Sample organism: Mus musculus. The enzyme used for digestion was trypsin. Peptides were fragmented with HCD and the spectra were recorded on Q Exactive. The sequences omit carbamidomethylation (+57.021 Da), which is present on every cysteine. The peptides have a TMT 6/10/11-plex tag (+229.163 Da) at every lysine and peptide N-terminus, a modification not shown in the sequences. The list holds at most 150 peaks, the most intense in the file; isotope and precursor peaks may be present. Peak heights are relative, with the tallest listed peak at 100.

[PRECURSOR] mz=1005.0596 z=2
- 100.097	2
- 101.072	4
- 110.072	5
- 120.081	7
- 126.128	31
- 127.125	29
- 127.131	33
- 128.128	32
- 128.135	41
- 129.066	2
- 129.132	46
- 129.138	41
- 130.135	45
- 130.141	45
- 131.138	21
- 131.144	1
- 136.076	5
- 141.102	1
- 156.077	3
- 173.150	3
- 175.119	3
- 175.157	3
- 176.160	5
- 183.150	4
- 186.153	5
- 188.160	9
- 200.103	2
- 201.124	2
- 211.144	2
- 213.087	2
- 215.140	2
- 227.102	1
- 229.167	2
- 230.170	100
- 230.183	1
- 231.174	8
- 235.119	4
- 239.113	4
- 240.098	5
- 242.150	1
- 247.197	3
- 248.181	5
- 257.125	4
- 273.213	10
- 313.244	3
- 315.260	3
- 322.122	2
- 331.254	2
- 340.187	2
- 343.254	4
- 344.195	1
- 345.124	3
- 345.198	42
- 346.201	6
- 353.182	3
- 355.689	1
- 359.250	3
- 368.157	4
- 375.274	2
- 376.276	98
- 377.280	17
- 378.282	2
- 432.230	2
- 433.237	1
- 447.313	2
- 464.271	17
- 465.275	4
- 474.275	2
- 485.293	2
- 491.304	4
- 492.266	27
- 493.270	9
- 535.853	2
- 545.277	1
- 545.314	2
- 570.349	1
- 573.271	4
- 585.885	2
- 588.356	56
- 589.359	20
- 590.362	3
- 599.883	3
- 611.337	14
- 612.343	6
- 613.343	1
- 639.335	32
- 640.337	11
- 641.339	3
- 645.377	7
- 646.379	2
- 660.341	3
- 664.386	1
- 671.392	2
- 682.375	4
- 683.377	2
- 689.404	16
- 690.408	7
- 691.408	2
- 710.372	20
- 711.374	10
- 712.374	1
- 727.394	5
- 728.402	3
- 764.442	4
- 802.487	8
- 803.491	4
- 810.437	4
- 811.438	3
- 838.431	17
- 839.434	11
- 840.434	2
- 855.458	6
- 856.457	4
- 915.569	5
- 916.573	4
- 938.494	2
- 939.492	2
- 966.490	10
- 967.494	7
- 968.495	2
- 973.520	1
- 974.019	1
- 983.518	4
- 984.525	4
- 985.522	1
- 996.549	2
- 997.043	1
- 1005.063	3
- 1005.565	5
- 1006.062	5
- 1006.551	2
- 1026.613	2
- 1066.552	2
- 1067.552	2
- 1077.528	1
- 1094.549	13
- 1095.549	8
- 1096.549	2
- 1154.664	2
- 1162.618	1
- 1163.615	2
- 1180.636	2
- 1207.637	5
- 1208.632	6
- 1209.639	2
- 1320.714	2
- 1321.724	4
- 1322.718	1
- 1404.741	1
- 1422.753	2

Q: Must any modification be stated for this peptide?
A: No, nothing to report.

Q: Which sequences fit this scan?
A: DFFAQQQLLTPDK, confident, 99%

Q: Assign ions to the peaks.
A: 230.170: cleaved tag | 376.276: y1 | 588.356: y3 | 129.132: reporter | 130.135: reporter | 130.141: reporter | 345.198: b1 | 128.135: reporter | 129.138: reporter | 127.131: reporter | 639.335: b3 | 128.128: reporter | 126.128: reporter | 127.125: reporter | 492.266: b2 | 131.138: reporter | 710.372: b4 | 589.359: y3 isotope | 838.431: b5 | 377.280: y1 isotope | 464.271: a2 | 689.404: y4 | 611.337: a3 | 1094.549: b7 | 839.434: b5 isotope | 640.337: b3 isotope | 966.490: b6 | 711.374: b4 isotope | 493.270: b2 isotope | 1095.549: b7 isotope | 802.487: y5 | 231.174: cleaved tag isotope | 120.081: imm F | 967.494: b6 isotope | 690.408: y4 isotope | 1208.632: b8 isotope | 346.201: b1 isotope | 612.343: a3 isotope | 1005.565: prec++ isotope | 1207.637: b8 | 915.569: y6 | 1006.062: prec++ 2nd isotope | 682.375: a4 | 810.437: a5 | 803.491: y5 isotope | 465.275: a2 isotope | 257.125: int(QQ) | 916.573: y6 isotope | 101.072: imm Q | 491.304: y2 | 1321.724: b9 isotope | 590.362: y3 2nd isotope | 641.339: b3 2nd isotope | 811.438: a5 isotope | 1005.063: prec++ | 359.250: y1-NH3 | 840.434: b5 2nd isotope | 1066.552: a7 | 1320.714: b9 | 1096.549: b7 2nd isotope | 215.140: int(LT) | 691.408: y4 2nd isotope | 378.282: y1 2nd isotope | 671.392: y4-H2O | 938.494: a6 | 200.103: int(AQ) | 474.275: y2-NH3 | 939.492: a6 isotope | 1154.664: y8-NH3 | 1067.552: a7 isotope | 213.087: int(PD) | 996.549: prec-NH3++ | 1026.613: y7-NH3 | 683.377: a4 isotope | 1209.639: b8 2nd isotope | 968.495: b6 2nd isotope | 1077.528: b7-NH3 | 997.043: prec-NH3++ isotope | 570.349: y3-H2O | 131.144: reporter | 1404.741: b10-NH3 | 242.150: int(QL) | 1322.718: b9 2nd isotope | 613.343: a3 2nd isotope | 712.374: b4 2nd isotope